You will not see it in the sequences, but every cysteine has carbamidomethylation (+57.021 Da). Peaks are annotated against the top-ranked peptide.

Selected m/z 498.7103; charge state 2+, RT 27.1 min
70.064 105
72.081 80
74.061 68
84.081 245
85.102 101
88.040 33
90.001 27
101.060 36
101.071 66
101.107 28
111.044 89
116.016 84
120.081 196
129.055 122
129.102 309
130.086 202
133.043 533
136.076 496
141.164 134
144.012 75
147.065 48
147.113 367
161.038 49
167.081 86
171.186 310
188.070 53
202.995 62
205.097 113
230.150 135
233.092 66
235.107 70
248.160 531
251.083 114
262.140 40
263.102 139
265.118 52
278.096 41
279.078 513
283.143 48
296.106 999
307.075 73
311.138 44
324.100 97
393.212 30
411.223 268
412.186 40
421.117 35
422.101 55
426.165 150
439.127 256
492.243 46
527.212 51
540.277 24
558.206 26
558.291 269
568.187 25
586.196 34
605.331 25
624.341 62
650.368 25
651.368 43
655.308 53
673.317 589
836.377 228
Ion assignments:
immonium T	74.061
immonium K-NH3	84.081
immonium D	88.040
immonium K	101.107
immonium F	120.081
y1-H2O	129.102
y1-NH3	130.086
a1	133.043
immonium Y	136.076
y1	147.113
y2-H2O	230.150
int(DF-CO)	235.107
y2	248.160
int(DF)	263.102
int(YT)	265.118
int(FY-CO)	283.143
a2	296.106
int(FY)	311.138
b2	324.100
y3-H2O	393.212
y3	411.223
int(FYT)	412.186
b3-H2O	421.117
int(YDF)	426.165
b3	439.127
int(DFYT)	527.212
y4-H2O	540.277
y4	558.291
b4-H2O	568.187
b4	586.196
y5-H2O	655.308
y5	673.317
y6	836.377
Suggested sequence: CYDFYTK, firm, 99%
Mods: only the fixed ones
Explained intensity: 71%
Cleavages seen: 6 of 6
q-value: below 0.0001
Source protein: VOC domain-containing protein (SMACR_03010, A0A8S8ZFN0)
Organism: Sordaria macrospora
Observed mass: 995.406 Da
Order not fixed by the main ion series: none

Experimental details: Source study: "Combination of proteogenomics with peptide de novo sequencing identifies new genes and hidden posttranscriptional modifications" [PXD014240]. Species of origin: Sordaria macrospora. Proteogenomics study refining the genome annotation of the model fungus Sordaria macrospora by combining database searches, six-frame translation and de novo peptide sequencing. Wild-type mycelium was grown in different media (BMM, CM, SWG) and for different times (2 to 7 days) to cover developmental and physiological states, including detection of A-to-I RNA editing events. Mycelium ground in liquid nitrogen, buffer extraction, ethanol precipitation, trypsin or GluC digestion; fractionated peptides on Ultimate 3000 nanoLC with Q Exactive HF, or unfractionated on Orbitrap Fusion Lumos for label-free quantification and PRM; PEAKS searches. Recorded for this sample: strain: R19027 (wild type); genotype: wild type; genome: PRJNA391581; material: mycelium; time: 7 days; medium: BMM liquid medium; method: trypsin digestion, pH 8. enzyme=trypsin.